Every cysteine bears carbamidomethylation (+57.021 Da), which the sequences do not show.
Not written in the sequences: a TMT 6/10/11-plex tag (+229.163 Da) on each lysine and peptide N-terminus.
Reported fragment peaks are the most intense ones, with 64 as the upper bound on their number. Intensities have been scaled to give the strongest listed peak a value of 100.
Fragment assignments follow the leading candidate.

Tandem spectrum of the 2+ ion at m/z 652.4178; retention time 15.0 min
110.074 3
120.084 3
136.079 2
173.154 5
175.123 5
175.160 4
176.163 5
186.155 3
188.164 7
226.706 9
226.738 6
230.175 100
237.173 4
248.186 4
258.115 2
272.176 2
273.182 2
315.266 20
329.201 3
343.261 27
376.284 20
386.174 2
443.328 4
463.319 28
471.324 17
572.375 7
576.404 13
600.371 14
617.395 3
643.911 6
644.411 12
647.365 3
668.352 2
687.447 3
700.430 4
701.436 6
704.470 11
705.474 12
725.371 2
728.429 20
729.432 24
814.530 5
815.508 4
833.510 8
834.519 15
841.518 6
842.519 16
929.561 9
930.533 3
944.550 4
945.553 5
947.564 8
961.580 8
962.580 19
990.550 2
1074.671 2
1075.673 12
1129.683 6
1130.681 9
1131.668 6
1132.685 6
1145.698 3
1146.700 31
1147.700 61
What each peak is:
376.284  y1 +K
463.319  y2 +S
576.404  y3 +I
704.470  y4 +Q
833.510  y5 +E
961.580  y6 +Q
343.261  b1 +L
471.324  b2 +Q
600.371  b3 +E
728.429  b4 +Q
841.518  b5 +I
687.447  y4-NH3
815.508  y5-H2O
944.550  y6-NH3
315.266  a1
443.328  a2
572.375  a3
700.430  a4
643.911  precursor-NH3++
386.174  int. QEQ
230.175  whole tag
Call: LQEQISK
Conf.: probable
Competing matches: none
Modified residues: only the fixed ones | Elemental formula: C52[13C]8H104N12[15N]2O17 | Precursor mass error: +22.8 ppm | Explained intensity: 48% | Bonds covered: 6 of 6 | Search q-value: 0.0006 | Order taken from the database: none

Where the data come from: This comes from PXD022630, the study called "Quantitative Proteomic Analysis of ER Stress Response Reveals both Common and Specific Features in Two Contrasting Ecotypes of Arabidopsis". The material is from Arabidopsis thaliana. The sample: material: whole seedlings. Peptides were produced with trypsin as the protease. MS instrument: Q Exactive | fragmentation: HCD.